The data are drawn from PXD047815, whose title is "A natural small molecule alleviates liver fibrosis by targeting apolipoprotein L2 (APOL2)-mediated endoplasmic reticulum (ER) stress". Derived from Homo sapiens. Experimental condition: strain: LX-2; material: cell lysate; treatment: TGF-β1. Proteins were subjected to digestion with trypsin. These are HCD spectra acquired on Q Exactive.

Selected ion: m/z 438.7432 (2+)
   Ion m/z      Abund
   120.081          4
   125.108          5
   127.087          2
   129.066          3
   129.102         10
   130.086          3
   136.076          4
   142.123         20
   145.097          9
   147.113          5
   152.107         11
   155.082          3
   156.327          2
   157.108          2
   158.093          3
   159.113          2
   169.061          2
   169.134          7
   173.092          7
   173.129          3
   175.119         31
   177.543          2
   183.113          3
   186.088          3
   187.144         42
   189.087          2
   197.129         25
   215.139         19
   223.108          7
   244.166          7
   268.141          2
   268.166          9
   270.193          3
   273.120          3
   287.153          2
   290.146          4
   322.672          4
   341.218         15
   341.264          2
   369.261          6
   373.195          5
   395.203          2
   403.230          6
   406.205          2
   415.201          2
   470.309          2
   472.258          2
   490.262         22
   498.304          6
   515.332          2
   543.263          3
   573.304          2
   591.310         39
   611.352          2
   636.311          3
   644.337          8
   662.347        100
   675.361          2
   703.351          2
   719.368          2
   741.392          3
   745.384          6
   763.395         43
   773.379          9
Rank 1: LTATSIDR - very high, 99%
Calculated monoisotopic mass: 875.4712 Da | Precursor mass error: +0.7 ppm | Matched intensity: 69% | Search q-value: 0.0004 | Protein: Apolipoprotein L3 (APOL3, O95236) | Location: 255-262 | Organism: Homo sapiens | Measured neutral mass: 875.472 Da | Order taken from the database: none
Peaks accounted for:
175.119  y1
290.146  y2
403.230  y3
490.262  y4
591.310  y5
662.347  y6
763.395  y7
215.139  b2
157.108  y1-H2O
158.093  y1-NH3
273.120  y2-NH3
573.304  y5-H2O
287.153  y5-H2O++
644.337  y6-H2O
322.672  y6-H2O++
745.384  y7-H2O
373.195  y7-H2O++
197.129  b2-H2O
268.166  b3-H2O
187.144  a2
145.097  int TA-CO
155.082  int TA-H2O
173.092  int TA
189.087  int TS